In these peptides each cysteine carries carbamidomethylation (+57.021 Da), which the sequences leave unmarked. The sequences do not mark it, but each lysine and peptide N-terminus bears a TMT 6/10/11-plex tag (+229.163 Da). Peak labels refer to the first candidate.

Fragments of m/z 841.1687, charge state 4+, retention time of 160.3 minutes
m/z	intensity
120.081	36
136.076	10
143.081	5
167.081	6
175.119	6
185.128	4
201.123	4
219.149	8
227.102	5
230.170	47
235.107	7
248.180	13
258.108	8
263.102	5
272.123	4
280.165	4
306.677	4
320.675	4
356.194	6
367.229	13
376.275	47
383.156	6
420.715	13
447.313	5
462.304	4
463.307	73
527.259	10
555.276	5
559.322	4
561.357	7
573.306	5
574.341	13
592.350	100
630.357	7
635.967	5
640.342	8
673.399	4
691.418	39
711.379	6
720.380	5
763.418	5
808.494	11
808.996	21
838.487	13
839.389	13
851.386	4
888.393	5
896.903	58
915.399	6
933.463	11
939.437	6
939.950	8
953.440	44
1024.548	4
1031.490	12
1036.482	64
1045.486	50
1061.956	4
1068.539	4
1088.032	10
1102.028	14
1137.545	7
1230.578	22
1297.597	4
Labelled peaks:
m/z 120.08: Imm-F
m/z 143.08: int AA
m/z 185.13: int IA
m/z 201.12: int SL
m/z 230.17: whole tag
m/z 235.11: int DF-CO
m/z 258.11: int AAD
m/z 263.10: int DF
m/z 320.68: b3++
m/z 356.19: b4++
m/z 367.23: b1+
m/z 376.28: y1+
m/z 420.72: b5++
m/z 463.31: y2+
m/z 527.26: b2+
m/z 555.28: int PSLAAD
m/z 574.34: y3-H2O+
m/z 592.35: y3+
m/z 640.34: b3+
m/z 691.42: y4+
m/z 711.38: b4+
m/z 838.49: y5+
m/z 1024.55: y7+
m/z 1068.54: b7+
m/z 1297.60: b9+
Best candidate: HCIAEVENDEM(+15.99)PADLPSLAADFVESK, probability 0.70; else HCIAEVENDEMPADLP(+15.99)SLAADFVESK, probability 0.10; else HCIAEVENDEMP(+15.99)ADLPSLAADFVESK, probability 0.10
The site of the modification is ambiguous.
Taxon: Homo sapiens

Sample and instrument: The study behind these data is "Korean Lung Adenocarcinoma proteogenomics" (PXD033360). The sample is from Homo sapiens. Experimental condition: material: lung tissue; clinical group: never-smoker lung adenocarcinoma without EGFR or ALK alteration; extract: tryptic peptides, high-pH reversed-phase fraction, global proteome; fraction: 22. Enzymatic digestion was performed using trypsin. Data were collected with HCD fragmentation on Q Exactive.